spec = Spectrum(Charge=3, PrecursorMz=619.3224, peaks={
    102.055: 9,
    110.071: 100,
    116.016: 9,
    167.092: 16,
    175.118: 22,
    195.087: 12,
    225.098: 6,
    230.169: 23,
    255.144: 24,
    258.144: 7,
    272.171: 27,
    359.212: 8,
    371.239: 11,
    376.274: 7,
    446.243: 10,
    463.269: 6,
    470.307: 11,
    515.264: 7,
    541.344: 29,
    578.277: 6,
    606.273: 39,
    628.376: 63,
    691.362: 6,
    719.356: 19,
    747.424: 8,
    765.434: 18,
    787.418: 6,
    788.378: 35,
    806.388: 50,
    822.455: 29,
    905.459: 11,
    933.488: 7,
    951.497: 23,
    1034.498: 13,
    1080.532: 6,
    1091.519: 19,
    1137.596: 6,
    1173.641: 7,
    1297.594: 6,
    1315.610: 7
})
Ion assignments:
- y1, 175.118
- y2, 272.171
- y3, 371.239
- y4, 470.307
- y5, 541.344
- y6, 628.376
- y7, 765.434
- y8, 822.455
- y9, 951.497
- y11, 1137.596
- b1, 359.212
- b2, 446.243
- b3, 606.273
- b4, 719.356
- b5, 806.388
- b6, 905.459
- b7, 1034.498
- b8, 1091.519
- b10, 1315.610
- y2-NH3, 255.144
- y7-H2O, 747.424
- y9-H2O, 933.488
- b5-H2O, 788.378
- b10-H2O, 1297.594
- a3, 578.277
- a4, 691.362
- int. GH-CO, 167.092
- int. GH, 195.087
- int. HS, 225.098
- int. SAV, 258.144
- Imm-E, 102.055
- Imm-H, 110.071
- whole tag, 230.169
Matches:
#1 [+229.1629]-ESC[+57.0215]LSVEGHSAVVPR, probability 99%
Error: -0.4 ppm; From protein: Peptide deformylase (NEMVEDRAFT_v1g121345, A7SK78); Observed mass: 1854.945 Da; Order not fixed by the main ion series: none

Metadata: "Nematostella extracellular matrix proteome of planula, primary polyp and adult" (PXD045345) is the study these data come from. The material is from Nematostella vectensis. Digestion was done with trypsin. Acquired on Q Exactive.